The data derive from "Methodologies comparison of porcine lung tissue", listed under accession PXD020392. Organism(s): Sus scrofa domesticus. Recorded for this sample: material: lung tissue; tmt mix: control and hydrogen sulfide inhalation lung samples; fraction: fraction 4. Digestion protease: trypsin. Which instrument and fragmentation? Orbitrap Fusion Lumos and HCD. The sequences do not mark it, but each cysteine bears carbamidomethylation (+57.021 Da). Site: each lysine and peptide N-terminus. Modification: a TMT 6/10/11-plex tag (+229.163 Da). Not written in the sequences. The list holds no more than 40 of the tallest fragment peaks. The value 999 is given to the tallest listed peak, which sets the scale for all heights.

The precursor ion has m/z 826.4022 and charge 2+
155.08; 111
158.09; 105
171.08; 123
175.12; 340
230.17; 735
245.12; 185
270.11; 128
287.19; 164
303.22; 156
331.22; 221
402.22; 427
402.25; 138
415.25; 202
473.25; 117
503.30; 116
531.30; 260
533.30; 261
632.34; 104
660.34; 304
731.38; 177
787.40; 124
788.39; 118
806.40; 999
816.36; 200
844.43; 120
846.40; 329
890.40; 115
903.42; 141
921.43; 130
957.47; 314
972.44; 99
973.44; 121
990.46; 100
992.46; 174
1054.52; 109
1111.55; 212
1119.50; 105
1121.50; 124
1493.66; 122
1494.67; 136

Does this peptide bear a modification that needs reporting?
Yes. To be listed: deamidation on N6.

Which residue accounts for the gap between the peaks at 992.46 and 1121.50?
The gap is 129.04, which matches glutamate (E), residue mass 129.04.

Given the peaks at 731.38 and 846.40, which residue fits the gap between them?
The peaks are 115.02 apart, matching asparagine (N) with deamidation with residue mass 115.03.

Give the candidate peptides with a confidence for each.
TAEEAN(deam)GSEASLSR
Probability: 99%

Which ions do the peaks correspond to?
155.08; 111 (unknown)
158.09; 105 (y1-NH3)
171.08; 123 (unknown)
175.12; 340 (y1)
230.17; 735 (intact tag)
245.12; 185 (y2-NH3)
270.11; 128 (unknown)
287.19; 164 (unknown)
303.22; 156 (a1)
331.22; 221 (b1)
402.22; 427 (unknown)
402.25; 138 (b2)
415.25; 202 (unknown)
473.25; 117 (unknown)
503.30; 116 (a3)
531.30; 260 (b3)
533.30; 261 (y5)
632.34; 104 (a4)
660.34; 304 (b4)
731.38; 177 (b5)
787.40; 124 (unknown)
788.39; 118 (y8-H2O)
806.40; 999 (y8)
816.36; 200 (unknown)
844.43; 120 (unknown)
846.40; 329 (b6)
890.40; 115 (unknown)
903.42; 141 (b7)
921.43; 130 (y9)
957.47; 314 (unknown)
972.44; 99 (b8-H2O)
973.44; 121 (b8-H2O iso1)
990.46; 100 (b8)
992.46; 174 (y10)
1054.52; 109 (unknown)
1111.55; 212 (unknown)
1119.50; 105 (b9)
1121.50; 124 (y11)
1493.66; 122 (unknown)
1494.67; 136 (unknown)